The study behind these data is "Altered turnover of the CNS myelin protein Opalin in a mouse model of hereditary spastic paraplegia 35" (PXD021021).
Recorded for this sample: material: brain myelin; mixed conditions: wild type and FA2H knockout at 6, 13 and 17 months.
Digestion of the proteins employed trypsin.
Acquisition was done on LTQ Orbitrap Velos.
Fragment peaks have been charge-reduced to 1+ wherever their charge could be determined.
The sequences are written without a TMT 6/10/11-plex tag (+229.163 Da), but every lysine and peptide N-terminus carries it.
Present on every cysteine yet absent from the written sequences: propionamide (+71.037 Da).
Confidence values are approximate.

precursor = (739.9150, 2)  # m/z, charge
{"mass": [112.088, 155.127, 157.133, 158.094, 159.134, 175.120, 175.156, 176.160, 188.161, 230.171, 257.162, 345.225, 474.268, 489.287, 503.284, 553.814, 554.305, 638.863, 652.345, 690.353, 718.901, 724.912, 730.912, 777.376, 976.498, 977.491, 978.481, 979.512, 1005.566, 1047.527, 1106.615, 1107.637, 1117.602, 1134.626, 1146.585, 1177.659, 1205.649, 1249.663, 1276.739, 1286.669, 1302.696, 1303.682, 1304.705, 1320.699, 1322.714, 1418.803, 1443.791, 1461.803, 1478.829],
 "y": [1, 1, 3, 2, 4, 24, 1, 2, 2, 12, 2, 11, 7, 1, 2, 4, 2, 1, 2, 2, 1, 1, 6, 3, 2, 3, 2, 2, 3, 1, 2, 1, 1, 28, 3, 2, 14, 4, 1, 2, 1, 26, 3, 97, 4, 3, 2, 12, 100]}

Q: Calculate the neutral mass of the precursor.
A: 1477.815 Da, where the mass equals 2 times (m/z − 1.00728).

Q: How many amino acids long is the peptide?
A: The peptide is 9 residues long.

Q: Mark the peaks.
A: 175.120: y1 +R; 345.225: y3 +AV; 474.268: y4 +E; 690.353: y6 +SE; 777.376: y7 +S; 1005.566: b5; 503.284: b5^2+; 1134.626: b6 +E; 1205.649: b7 +A; 1304.705: b8 +V; 158.094: y1-17; 257.162: y2-17; 1117.602: y8-17; 1106.615: a6; 730.912: parent-18^2+; 1478.829: parent; 112.088: immonium R-17; 230.171: cleaved tag

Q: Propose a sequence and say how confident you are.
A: DKSSEEAVR (0.99)

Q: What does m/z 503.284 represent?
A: The signal at m/z 503.284 is annotated b5^2+: the first 5 residues (DKSSE), charge 2+.

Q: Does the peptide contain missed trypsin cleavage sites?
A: The missed-cleavage count is 1, with no cut after K2.